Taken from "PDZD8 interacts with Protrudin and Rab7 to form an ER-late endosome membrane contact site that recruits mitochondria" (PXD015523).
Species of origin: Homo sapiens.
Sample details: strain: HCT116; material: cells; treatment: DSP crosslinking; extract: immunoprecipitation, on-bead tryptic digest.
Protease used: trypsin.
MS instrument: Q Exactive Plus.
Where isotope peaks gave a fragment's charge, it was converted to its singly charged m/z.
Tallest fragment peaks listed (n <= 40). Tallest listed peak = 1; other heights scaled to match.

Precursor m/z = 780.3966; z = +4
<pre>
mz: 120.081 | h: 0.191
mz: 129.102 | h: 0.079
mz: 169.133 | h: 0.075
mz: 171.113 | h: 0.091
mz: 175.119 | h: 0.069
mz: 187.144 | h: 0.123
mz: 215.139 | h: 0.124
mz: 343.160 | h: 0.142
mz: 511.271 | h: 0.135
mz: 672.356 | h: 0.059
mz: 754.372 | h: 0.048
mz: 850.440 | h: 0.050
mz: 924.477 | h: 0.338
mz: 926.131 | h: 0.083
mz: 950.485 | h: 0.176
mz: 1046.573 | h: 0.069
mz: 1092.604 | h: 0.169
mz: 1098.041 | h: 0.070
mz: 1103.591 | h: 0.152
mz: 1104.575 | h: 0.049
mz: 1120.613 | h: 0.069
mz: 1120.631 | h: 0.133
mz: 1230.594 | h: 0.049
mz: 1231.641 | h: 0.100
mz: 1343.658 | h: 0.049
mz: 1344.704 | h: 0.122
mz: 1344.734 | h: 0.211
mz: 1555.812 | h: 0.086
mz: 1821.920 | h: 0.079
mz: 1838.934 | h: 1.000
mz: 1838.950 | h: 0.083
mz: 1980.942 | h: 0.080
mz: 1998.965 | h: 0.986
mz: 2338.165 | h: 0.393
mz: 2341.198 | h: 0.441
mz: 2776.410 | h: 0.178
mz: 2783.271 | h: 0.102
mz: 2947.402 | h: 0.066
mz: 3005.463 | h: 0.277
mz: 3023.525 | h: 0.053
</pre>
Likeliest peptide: LGGDPEKINPVC[+57.0215]PADLVIDHSIQVDFNR
Match confidence: 0.90
Calculated mass: 3117.5553 Da; Matched intensity: 69%; Bonds covered: 12 of 27; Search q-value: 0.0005; Protein's organism: Homo sapiens
Assigned peaks:
<pre>
mz: 120.081 | h: 0.191 | ion: imm F
mz: 129.102 | h: 0.079 | ion: unknown
mz: 169.133 | h: 0.075 | ion: unknown
mz: 171.113 | h: 0.091 | ion: b(2)
mz: 175.119 | h: 0.069 | ion: y(1)
mz: 187.144 | h: 0.123 | ion: unknown
mz: 215.139 | h: 0.124 | ion: unknown
mz: 343.160 | h: 0.142 | ion: b(4)
mz: 511.271 | h: 0.135 | ion: b(10)(2+)
mz: 672.356 | h: 0.059 | ion: unknown
mz: 754.372 | h: 0.048 | ion: unknown
mz: 850.440 | h: 0.050 | ion: unknown
mz: 924.477 | h: 0.338 | ion: b(9)
mz: 926.131 | h: 0.083 | ion: y(24)(3+)
mz: 950.485 | h: 0.176 | ion: unknown
mz: 1046.573 | h: 0.069 | ion: unknown
mz: 1092.604 | h: 0.169 | ion: a(11)
mz: 1098.041 | h: 0.070 | ion: y(19)(2+)
mz: 1103.591 | h: 0.152 | ion: b(11)-17
mz: 1104.575 | h: 0.049 | ion: unknown
mz: 1120.613 | h: 0.069 | ion: b(11)
mz: 1120.631 | h: 0.133 | ion: unknown
mz: 1230.594 | h: 0.049 | ion: y(10)
mz: 1231.641 | h: 0.100 | ion: unknown
mz: 1343.658 | h: 0.049 | ion: y(11)
mz: 1344.704 | h: 0.122 | ion: unknown
mz: 1344.734 | h: 0.211 | ion: unknown
mz: 1555.812 | h: 0.086 | ion: y(13)
mz: 1821.920 | h: 0.079 | ion: y(16)-17
mz: 1838.934 | h: 1.000 | ion: y(16)
mz: 1838.950 | h: 0.083 | ion: unknown
mz: 1980.942 | h: 0.080 | ion: y(17)-18
mz: 1998.965 | h: 0.986 | ion: y(17)
mz: 2338.165 | h: 0.393 | ion: unknown
mz: 2341.198 | h: 0.441 | ion: b(22)
mz: 2776.410 | h: 0.178 | ion: y(24)
mz: 2783.271 | h: 0.102 | ion: unknown
mz: 2947.402 | h: 0.066 | ion: unknown
mz: 3005.463 | h: 0.277 | ion: y(27)
mz: 3023.525 | h: 0.053 | ion: unknown
</pre>